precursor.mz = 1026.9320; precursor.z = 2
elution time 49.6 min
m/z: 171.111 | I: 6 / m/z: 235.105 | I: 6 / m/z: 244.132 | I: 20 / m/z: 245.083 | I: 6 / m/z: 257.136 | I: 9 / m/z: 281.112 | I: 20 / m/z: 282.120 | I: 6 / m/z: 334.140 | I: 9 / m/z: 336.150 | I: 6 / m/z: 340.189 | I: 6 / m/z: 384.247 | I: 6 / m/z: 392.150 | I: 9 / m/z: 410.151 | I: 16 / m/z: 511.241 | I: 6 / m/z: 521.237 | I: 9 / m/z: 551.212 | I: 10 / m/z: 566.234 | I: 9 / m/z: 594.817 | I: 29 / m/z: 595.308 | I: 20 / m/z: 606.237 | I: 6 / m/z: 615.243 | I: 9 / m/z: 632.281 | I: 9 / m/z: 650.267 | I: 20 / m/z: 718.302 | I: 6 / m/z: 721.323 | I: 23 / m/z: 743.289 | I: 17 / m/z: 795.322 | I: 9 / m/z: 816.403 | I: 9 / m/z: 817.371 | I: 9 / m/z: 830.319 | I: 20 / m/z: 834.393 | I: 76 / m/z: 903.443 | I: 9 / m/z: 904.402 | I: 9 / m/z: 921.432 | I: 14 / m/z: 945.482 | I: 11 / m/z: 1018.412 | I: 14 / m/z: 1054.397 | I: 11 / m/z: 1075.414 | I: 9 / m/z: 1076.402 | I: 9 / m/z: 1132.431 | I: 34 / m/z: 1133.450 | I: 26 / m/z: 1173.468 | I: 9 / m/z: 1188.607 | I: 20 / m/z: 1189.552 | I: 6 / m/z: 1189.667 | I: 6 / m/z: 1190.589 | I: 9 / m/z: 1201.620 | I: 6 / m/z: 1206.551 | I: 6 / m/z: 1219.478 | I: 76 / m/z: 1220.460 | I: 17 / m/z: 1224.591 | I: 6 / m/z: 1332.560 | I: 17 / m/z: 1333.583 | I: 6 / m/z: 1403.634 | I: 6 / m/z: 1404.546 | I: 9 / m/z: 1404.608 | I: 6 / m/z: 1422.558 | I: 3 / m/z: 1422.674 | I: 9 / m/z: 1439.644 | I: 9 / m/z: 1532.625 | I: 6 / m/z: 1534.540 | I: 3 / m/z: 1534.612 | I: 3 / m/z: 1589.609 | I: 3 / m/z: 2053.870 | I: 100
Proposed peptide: VNGSYEALSGGSTSEGFEDF - almost certain
Elemental formula: C88H125N21O36
Calculated mass: 2051.8596 Da
Error: -4.9 ppm
Share of listed intensity explained: 48%
Neutral mass: 2051.849 Da
Marked peaks: y2+ at 281.112; int EGF at 334.140; y3-H2O+ at 392.150; y3+ at 410.151; b5+ at 521.237; b6+ at 650.267; b7+ at 721.323; y6+ at 743.289; b8-H2O+ at 816.403; b8-NH3+ at 817.371; y7+ at 830.319; b8+ at 834.393; b9-NH3+ at 904.402; b9+ at 921.432; y9+ at 1018.412; y10+ at 1075.414; y11+ at 1132.431; b13-NH3+ at 1206.551; y12+ at 1219.478; y13+ at 1332.560; b15+ at 1439.644; y15+ at 1532.625

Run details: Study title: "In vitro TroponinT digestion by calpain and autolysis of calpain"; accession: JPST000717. The analysed material came from Homo sapiens. Experimental condition: material: in vitro protein digest (troponin T and calpain); treatment: calpain digestion. Digestion of the proteins employed trypsin. MS/MS acquired on TripleTOF 5600.